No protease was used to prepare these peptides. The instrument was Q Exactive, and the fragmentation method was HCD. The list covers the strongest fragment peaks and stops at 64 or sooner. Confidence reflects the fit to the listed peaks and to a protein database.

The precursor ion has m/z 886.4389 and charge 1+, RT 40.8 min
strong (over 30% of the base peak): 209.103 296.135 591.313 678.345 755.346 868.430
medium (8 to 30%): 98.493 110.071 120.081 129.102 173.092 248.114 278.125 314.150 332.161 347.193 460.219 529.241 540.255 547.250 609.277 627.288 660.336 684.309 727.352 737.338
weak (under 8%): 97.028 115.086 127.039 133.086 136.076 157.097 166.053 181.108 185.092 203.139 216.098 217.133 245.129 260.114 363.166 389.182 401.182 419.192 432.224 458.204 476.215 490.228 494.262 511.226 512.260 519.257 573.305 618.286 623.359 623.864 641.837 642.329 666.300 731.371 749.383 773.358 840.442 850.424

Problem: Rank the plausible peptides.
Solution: HASPFSGAL (confidence 99%)

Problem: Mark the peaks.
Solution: {"y2 +AL": 203.139, "y4 +SG": 347.193, "y5 +F": 494.262, "y6 +P": 591.313, "y7 +S": 678.345, "y8 +A": 749.383, "b2 +HA": 209.103, "b3 +S": 296.135, "b5 +PF": 540.255, "b6 +S": 627.288, "b7 +G": 684.309, "b8 +A": 755.346, "y6-H2O": 573.305, "y7-H2O": 660.336, "y8-H2O": 731.371, "b6-H2O": 609.277, "b7-H2O": 666.300, "b8-H2O": 737.338, "a2": 181.108, "a5": 512.260, "a8": 727.352, "p-H2O": 868.430, "internal SP-CO": 157.097, "internal SP": 185.092, "internal SGA": 216.098, "internal PF-CO": 217.133, "internal PF": 245.129, "internal SPF-H2O": 314.150, "internal SPF": 332.161, "internal FSGA": 363.166, "internal PFSG": 389.182, "internal SPFS": 419.192, "internal PFSGA": 460.219, "imm H": 110.071, "imm F": 120.081}

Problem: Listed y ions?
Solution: y2, y4, y5, y6, y7 and y8.

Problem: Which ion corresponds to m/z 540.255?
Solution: m/z 540.255 corresponds to b5, i.e. the first 5 residues (HASPF), charge 1+.

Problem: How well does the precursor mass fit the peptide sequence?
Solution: That is an error of -3.2 ppm, since the calculated m/z is 886.4417.